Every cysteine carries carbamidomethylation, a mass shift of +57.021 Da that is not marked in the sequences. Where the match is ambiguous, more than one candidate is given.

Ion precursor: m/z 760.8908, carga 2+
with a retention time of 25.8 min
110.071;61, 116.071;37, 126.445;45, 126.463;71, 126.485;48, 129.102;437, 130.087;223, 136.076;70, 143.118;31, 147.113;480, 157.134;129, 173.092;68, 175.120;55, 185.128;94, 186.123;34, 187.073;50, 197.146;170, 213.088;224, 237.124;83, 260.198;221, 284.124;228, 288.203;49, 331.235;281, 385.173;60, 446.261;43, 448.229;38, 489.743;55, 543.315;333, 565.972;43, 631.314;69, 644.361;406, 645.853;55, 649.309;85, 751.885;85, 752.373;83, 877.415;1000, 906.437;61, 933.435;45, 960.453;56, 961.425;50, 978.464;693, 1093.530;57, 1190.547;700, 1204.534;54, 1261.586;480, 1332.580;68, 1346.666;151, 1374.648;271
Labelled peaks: 147.113 -> y1, 260.198 -> y2, 331.235 -> y3, 446.261 -> y4, 543.315 -> y5, 644.361 -> y6, 448.229 -> b3, 649.309 -> b5, 877.415 -> b7, 978.464 -> b8, 489.743 -> b8 2+, 1190.547 -> b10, 1261.586 -> b11, 129.102 -> y1-H2O, 130.087 -> y1-NH3, 1346.666 -> y12-H2O, 960.453 -> b8-H2O, 751.885 -> prec-H2O 2+, 752.373 -> prec-NH3 2+, 157.134 -> int AL-CO, 185.128 -> int AL, 187.073 -> int DA, 213.088 -> int PD, 284.124 -> int PDA, 385.173 -> int TPDA, 136.076 -> imm(Y)
Top hit: RQYSNIDTPDALK [0.99]
Error: +2.6 ppm
Matched intensity: 81%
Bonds covered: 8 of 12
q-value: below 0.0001
Source protein: Uncharacterized protein (SMACR_02671, A0A8S9A356)
Protein's organism: Sordaria macrospora
Neutral mass: 1519.767 Da
Residues the ladder does not order: R1-Y3, S4-N5, I6-D7

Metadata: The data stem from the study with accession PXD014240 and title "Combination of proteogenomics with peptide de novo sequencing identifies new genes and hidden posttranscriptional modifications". The material is from Sordaria macrospora. Experimental condition: strain: R19027 (wild type); genotype: wild type; genome: PRJNA391581; material: mycelium; time: 7 days; medium: BMM liquid medium; method: trypsin digestion, pH 8. enzyme=trypsin.